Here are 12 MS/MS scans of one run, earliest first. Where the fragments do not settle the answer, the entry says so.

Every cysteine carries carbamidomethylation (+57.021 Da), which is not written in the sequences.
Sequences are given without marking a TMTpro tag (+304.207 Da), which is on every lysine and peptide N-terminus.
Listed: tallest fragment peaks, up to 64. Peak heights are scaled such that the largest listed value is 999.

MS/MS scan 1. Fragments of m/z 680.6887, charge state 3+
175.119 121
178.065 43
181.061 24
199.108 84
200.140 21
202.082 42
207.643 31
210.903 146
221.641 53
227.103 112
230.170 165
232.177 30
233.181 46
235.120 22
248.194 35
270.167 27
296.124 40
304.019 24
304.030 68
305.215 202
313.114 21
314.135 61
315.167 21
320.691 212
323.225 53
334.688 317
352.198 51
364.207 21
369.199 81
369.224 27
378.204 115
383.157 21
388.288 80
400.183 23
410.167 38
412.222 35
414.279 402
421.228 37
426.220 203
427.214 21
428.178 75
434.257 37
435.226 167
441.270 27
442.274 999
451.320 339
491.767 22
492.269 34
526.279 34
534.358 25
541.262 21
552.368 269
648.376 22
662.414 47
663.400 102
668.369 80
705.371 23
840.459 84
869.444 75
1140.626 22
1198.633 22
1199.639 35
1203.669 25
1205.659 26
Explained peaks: none
Best hit: no confident match

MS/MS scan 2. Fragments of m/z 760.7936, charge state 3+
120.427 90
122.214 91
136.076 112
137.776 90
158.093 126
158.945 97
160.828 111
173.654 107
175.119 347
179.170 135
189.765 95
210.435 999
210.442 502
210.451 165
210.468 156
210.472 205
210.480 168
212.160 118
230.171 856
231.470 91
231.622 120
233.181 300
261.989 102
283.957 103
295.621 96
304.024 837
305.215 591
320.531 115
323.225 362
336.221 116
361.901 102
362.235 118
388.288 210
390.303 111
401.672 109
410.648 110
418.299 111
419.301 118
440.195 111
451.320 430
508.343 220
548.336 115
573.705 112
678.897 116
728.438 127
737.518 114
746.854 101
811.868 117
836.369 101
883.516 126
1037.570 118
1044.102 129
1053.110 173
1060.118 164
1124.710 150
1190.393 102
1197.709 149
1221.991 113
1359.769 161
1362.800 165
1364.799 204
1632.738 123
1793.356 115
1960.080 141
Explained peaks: none
Best hit: no reliable match

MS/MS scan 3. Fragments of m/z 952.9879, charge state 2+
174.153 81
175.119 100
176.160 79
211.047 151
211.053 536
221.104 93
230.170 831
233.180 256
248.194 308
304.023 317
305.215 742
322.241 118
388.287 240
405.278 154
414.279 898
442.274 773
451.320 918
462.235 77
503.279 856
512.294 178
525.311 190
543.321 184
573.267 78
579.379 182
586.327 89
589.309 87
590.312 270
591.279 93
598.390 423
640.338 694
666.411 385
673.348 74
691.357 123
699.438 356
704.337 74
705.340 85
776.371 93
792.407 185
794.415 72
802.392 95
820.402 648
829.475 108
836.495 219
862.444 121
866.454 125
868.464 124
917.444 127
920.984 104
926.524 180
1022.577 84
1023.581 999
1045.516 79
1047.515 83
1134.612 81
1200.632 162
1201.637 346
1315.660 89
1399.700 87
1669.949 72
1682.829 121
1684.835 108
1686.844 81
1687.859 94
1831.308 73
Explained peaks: none
Best hit: not identified

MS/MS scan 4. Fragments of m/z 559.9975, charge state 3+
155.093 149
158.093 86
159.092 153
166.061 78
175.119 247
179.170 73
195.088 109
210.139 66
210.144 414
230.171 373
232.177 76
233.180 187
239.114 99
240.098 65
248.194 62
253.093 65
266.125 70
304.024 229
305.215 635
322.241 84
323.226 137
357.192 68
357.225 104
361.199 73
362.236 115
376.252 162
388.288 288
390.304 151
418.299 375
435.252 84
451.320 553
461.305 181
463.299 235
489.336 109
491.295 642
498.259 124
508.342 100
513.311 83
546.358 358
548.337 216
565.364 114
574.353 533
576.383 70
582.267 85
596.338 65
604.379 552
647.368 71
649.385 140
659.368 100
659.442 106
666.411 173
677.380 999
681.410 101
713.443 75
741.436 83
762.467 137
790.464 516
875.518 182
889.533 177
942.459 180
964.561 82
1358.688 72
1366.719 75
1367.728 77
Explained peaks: 451.320: y1 +K | 565.364: y2 +N | 666.411: y3 +T | 418.299: b1 +I | 546.358: b2 +Q | 659.442: b3 +L | 875.518: b5 +TD | 548.337: y2-NH3 | 649.385: y3-NH3 | 390.304: a1 | 305.215: intact tag
Best hit: IQLTDHTNK
Est. probability: 0.95
Other contenders: none found
Mods: only the fixed ones

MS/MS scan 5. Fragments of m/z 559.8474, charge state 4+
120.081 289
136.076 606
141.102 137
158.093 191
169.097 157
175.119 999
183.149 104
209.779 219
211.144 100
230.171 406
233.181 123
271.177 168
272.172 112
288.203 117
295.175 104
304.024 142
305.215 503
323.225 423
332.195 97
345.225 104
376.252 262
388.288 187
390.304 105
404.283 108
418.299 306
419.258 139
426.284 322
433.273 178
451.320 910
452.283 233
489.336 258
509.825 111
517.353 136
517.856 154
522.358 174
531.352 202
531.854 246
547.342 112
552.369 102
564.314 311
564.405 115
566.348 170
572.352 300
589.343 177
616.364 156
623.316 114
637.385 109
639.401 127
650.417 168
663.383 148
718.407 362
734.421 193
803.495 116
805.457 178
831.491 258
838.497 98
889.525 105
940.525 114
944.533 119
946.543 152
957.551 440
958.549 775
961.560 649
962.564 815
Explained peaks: none
Best hit: no confident match

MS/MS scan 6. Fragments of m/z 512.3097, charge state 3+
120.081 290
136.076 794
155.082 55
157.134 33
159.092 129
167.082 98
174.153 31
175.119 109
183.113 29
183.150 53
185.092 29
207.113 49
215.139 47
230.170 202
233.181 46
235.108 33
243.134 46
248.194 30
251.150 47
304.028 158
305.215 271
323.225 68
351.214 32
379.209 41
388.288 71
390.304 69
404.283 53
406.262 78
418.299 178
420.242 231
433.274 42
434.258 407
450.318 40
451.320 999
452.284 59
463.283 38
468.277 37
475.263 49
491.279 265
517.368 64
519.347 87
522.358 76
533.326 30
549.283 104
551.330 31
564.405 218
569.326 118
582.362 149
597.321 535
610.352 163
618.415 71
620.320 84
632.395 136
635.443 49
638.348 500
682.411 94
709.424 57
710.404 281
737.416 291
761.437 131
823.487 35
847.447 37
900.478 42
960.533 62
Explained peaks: 451.320: y1 +K | 564.405: y2 +I | 635.443: y3 +A | 420.242: b1 +D | 491.279: b2 +A | 638.348: b3 +F | 737.416: b4 +V | 900.478: b5 +Y | 618.415: y3-NH3 | 463.283: a2 | 610.352: a3 | 709.424: a4 | 207.113: YA-CO internal | 235.108: YA internal | 120.081: imm(F) | 136.076: imm(Y) | 305.215: intact tag
Best hit: DAFVYAIK
Est. probability: 0.95
Other contenders: none found
Mods: only the fixed ones

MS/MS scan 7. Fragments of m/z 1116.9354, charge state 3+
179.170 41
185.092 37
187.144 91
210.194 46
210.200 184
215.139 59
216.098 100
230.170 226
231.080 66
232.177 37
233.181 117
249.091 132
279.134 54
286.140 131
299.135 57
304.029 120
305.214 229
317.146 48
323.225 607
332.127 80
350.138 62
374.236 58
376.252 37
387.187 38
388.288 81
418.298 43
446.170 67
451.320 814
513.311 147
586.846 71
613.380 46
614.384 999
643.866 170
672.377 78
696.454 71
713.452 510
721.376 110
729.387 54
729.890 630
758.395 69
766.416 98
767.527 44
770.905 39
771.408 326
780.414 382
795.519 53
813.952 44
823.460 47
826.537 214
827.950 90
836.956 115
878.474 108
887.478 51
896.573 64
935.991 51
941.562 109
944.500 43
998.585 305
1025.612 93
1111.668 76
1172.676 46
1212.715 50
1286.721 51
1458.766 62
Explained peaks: none
Best hit: unassigned

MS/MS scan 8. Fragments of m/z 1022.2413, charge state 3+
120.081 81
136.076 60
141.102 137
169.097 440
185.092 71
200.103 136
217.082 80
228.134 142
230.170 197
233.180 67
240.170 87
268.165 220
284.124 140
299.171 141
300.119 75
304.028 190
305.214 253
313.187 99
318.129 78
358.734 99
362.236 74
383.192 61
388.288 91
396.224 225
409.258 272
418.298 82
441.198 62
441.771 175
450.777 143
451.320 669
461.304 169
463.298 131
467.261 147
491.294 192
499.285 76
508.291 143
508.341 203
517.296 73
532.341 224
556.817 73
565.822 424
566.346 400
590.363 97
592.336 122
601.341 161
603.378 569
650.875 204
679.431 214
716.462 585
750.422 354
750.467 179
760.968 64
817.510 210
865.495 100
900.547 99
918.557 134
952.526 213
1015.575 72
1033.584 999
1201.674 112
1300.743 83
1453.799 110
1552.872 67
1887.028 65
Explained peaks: none
Best hit: unidentified

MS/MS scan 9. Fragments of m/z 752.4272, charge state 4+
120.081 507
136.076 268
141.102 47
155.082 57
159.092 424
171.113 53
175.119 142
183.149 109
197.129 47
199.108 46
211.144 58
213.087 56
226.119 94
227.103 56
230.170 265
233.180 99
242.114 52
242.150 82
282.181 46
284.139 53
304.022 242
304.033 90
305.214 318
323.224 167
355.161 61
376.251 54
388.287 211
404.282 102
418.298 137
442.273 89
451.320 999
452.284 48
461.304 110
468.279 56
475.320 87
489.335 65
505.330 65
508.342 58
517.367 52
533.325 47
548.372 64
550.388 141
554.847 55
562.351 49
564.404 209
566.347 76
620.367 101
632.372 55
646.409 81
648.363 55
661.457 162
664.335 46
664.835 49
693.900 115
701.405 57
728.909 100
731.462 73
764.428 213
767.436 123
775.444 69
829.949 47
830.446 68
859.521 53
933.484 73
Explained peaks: none
Best hit: unidentified

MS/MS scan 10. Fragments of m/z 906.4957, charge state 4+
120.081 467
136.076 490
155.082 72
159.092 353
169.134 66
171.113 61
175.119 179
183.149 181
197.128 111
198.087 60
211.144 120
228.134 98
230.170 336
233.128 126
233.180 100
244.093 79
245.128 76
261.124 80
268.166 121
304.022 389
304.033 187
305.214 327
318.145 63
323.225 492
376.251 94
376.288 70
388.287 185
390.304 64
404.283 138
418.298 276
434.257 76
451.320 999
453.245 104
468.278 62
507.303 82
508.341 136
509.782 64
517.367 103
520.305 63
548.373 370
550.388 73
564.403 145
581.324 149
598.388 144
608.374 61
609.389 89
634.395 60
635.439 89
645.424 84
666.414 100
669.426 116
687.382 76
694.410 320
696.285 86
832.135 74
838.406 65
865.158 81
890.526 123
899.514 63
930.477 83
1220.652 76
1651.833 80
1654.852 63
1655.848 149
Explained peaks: none
Best hit: unknown

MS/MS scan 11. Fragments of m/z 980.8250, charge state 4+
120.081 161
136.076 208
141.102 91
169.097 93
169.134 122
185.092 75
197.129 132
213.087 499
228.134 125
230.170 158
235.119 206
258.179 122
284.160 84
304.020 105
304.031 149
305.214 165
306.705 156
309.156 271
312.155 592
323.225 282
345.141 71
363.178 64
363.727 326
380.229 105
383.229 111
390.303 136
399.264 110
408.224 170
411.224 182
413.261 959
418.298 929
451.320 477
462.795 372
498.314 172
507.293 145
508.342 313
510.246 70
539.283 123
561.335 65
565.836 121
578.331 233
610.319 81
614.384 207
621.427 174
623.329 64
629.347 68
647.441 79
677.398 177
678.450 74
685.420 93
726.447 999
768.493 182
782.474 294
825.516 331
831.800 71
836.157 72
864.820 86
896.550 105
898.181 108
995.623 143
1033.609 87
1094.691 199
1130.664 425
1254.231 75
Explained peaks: none
Best hit: no peptide assigned

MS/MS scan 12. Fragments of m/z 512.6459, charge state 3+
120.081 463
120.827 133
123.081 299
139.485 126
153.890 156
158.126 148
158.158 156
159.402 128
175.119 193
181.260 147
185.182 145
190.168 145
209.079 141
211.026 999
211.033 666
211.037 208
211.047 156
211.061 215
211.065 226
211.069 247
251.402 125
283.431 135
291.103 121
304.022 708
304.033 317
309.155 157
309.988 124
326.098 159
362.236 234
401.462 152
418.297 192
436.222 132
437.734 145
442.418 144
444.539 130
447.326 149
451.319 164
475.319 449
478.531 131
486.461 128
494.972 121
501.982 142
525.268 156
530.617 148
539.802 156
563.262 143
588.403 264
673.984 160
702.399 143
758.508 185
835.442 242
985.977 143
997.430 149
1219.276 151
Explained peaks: none
Best hit: none found

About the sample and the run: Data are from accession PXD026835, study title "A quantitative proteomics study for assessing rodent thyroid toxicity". Sample origin: Rattus norvegicus. Sample details: strain: Wistar (RjHan:WI), male; material: liver; fraction: 1. Digest: trypsin. Peptides were fragmented with HCD and the spectra were recorded on Q Exactive HF.